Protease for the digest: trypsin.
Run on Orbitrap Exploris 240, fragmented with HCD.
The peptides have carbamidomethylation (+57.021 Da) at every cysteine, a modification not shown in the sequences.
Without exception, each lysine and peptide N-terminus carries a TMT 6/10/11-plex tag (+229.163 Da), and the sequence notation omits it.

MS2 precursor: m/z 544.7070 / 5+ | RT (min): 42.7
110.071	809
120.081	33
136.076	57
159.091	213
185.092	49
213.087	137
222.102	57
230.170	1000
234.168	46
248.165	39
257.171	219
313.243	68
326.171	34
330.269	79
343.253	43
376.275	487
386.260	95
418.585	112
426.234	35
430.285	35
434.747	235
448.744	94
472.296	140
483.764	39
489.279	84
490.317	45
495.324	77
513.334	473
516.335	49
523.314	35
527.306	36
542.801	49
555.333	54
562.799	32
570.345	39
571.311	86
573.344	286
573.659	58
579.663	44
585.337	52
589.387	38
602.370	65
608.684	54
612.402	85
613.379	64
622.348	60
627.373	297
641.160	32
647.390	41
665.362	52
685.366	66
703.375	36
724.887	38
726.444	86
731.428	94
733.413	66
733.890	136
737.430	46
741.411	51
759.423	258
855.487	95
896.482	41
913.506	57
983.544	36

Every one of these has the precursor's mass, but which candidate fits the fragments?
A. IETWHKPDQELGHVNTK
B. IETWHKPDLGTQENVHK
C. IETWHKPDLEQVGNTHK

B, peptide IETWHKPDLGTQENVHK. For the b and y ions, the match counts are 14 for A, 26 for B and 17 for C.

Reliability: firm, 99%
Identified fragments:
| m/z | ion |
|---|---|
| 110.071 | H immonium |
| 159.091 | W immonium |
| 185.092 | internal-PD-CO |
| 213.087 | internal-PD |
| 230.170 | whole tag |
| 257.171 | y2(2+) |
| 326.171 | internal-PDL |
| 343.253 | b1 |
| 376.275 | y1 |
| 418.585 | b6(3+) |
| 448.744 | b5(2+) |
| 472.296 | b2 |
| 483.764 | y6-NH3(2+) |
| 489.279 | b8(3+) |
| 495.324 | y2-H2O |
| 513.334 | y2 |
| 542.801 | y7(2+) |
| 555.333 | b3-H2O |
| 562.799 | y8-NH3(2+) |
| 570.345 | internal-KPD |
| 571.311 | y8(2+) |
| 573.344 | b3 |
| 579.663 | b11(3+) |
| 608.684 | y12(3+) |
| 612.402 | y3 |
| 622.348 | b12(3+) |
| 627.373 | b6(2+) |
| 665.362 | b13(3+) |
| 685.366 | y10(2+) |
| 703.375 | b14(3+) |
| 726.444 | y4 |
| 731.428 | a4 |
| 733.413 | b8(2+) |
| 733.890 | y11(2+) |
| 741.411 | b4-H2O |
| 759.423 | b4 |
| 855.487 | y5 |
| 896.482 | b5 |
| 983.544 | y6 |